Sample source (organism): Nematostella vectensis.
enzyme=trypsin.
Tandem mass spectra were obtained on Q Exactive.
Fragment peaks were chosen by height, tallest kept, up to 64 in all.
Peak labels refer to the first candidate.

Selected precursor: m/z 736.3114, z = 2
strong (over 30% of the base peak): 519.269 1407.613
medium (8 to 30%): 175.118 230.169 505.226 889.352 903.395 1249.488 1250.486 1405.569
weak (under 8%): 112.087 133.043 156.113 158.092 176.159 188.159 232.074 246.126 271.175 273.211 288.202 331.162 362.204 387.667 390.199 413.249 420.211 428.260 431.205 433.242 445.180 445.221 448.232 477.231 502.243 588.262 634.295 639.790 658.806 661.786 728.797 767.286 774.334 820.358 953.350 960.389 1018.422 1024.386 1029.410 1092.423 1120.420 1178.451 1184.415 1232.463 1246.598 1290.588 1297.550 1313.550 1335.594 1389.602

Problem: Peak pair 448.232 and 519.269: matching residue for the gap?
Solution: Taking the difference yields 71.037, in agreement with alanine (A), residue mass 71.037.

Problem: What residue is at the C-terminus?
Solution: R, arginine.

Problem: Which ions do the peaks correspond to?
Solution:
y1 +R: 175.118
y2 +I: 288.202
y3 +C[Carbamidomethyl]: 448.232
y4 +A: 519.269
y5 +D: 634.295
y7 +DA: 820.358
b1 +[TMT6plex]-C[Carbamidomethyl]: 390.199
b2 +D: 505.226
b4 +M[Oxidation]D: 767.286
b6 +AD: 953.350
b7 +A: 1024.386
b8 +C[Carbamidomethyl]: 1184.415
y1-NH3: 158.092
y2-NH3: 271.175
y3-NH3: 431.205
y4-NH3: 502.243
y8-CH4SO: 903.395
y9-CH4SO: 1018.422
b3-CH4SO: 588.262
b6-CH4SO: 889.352
b7-CH4SO: 960.389
b8-CH4SO: 1120.420
a1: 362.204
a2: 477.231
imm. R-NH3: 112.087
imm. C(cam): 133.043
tag ion: 230.169

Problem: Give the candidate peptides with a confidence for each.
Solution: [TMT6plex]-C[Carbamidomethyl]DM[Oxidation]DADAC[Carbamidomethyl]IR (high, 99%)

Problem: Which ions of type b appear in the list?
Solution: b1, b2, b4, b6, b7 and b8.

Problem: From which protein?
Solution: Kazal-like domain-containing protein (NEMVEDRAFT_v1g113718, A7SCV7), residues 133 to 142.

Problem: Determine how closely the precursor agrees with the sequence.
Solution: Referenced to the computed m/z of 736.3125, the error is -1.5 ppm.